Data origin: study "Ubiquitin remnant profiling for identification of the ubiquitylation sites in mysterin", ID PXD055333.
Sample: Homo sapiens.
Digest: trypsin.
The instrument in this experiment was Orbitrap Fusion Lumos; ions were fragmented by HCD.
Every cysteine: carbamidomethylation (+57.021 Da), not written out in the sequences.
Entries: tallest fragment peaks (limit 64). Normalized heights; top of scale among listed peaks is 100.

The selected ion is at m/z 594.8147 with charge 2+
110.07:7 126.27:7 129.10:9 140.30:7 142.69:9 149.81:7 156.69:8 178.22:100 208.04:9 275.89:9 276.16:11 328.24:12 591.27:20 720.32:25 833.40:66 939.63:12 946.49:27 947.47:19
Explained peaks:
- 276.16: y2
- 591.27: y5
- 720.32: y6
- 833.40: y7
- 946.49: y8
- 328.24: a2
Assignment: K[+114.0429]LLEGEETR (confident, 99%)
Modifications: a diglycine remnant of ubiquitin on K1
Molecular formula: C49H85N15O19
Mass error: +0.2 ppm
Intensity explained: 44%
Backbone bonds with an ion: 5 of 8
Stretches of unproven order: G5-E7, T8-R9